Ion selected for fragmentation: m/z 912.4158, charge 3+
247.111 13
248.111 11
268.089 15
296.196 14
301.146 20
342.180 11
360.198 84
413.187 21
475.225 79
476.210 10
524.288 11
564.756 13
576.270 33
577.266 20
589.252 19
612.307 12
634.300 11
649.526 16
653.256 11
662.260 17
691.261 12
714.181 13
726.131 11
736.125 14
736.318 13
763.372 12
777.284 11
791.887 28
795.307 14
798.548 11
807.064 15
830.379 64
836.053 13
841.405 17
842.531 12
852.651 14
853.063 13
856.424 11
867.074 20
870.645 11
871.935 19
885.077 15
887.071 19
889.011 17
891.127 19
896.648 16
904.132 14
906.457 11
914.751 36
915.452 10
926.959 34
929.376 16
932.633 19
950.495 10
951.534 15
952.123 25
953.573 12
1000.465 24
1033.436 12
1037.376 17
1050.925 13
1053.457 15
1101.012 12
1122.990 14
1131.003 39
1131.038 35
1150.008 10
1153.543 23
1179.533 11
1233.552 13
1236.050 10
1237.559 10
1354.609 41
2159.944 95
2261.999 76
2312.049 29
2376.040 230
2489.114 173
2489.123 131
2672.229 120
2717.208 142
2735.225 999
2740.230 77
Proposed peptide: M(+15.99)VLDTC(+57.02)M(+15.99)ATVGAVSNPDHMNQNLGK
Posterior probability: 90%
PTMs: oxidation on M1, carbamidomethylation on C6 and oxidation on M7; Molecular formula: C110H183N33O40S4; Theoretical neutral mass: 2734.2183 Da; Precursor mass error: +2.7 ppm; Bonds covered: 9 of 24; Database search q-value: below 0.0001; Source protein: Large ribosomal subunit protein uL2 (rplB, B8H4D7); Location: 183-207; Organism: Caulobacter vibrioides
Marked peaks: precursor 2735.23, y22 2376.04, y23 2489.12, y20 2159.94, b3 360.20, b4 475.23, y23+++ 830.38, y12 1354.61, y21++ 1131.00, y18++ 926.96, b5 576.27, y22-CH4SO 2312.05, y19++ 1000.47, y10 1153.54, y10++ 577.27, b3-CH4SO 296.20, b2 247.11, b3-H2O 342.18, y11++ 634.30, y22-H2O++ 1179.53, y23-H2O++ 1236.05

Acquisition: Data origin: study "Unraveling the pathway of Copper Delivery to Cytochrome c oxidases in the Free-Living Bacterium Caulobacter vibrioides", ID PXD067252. This sample is of Caulobacter vibrioides NA1000 origin. Conditions of this sample: strain: NA1000; material: whole cells. Protein digestion was performed with trypsin. The measurements were made on timsTOF Pro.